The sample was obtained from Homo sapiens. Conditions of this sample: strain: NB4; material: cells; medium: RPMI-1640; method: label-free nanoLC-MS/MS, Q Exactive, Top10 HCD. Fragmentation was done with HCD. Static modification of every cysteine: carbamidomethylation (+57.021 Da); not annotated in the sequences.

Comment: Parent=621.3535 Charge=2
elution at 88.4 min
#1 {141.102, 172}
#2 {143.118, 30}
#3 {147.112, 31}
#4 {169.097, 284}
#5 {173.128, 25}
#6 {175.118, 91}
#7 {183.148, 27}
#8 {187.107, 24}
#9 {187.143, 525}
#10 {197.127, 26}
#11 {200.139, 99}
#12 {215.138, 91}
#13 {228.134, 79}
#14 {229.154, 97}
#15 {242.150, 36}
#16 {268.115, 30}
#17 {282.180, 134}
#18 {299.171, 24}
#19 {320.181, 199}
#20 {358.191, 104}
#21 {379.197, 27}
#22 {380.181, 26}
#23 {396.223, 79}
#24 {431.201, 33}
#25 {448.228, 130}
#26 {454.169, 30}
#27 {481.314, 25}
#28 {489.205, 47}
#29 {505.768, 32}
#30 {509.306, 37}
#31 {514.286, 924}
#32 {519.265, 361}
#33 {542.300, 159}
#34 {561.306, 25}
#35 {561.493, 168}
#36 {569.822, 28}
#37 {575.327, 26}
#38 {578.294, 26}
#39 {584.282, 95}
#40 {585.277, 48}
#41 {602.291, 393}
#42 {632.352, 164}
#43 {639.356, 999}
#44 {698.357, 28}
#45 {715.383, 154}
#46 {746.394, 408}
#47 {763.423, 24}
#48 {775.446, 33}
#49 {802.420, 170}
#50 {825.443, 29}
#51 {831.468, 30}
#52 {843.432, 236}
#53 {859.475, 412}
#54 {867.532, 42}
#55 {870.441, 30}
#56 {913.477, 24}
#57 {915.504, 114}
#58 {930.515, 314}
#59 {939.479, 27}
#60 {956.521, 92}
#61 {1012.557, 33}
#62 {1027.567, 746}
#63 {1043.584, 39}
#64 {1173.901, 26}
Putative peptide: TLPALNLASWR
Match probability: 0.99
Elemental formula: C57H92N16O15 | Precursor error: -0.3 ppm | Protein match: Myeloperoxidase (MPO, P05164) | Protein positions: 732-742 | Neutral mass: 1240.692 Da | Stretches of unproven order: T1-L2, S9-W10
Labelled peaks: 175.12 = y1, 448.23 = y3, 519.27 = y4, 632.35 = y5, 746.39 = y6, 859.48 = y7, 930.52 = y8, 1027.57 = y9, 514.29 = y9²⁺, 215.14 = b2, 431.20 = y3-NH3, 913.48 = y8-NH3, 505.77 = y9-NH3²⁺, 197.13 = b2-H2O, 187.14 = a2, 141.10 = int. PA-CO, 169.10 = int. PA, 200.14 = int. LN-CO, 228.13 = int. LN, 282.18 = int. LPA, 299.17 = int. ALN, 396.22 = int. PALN, 509.31 = int. PALNL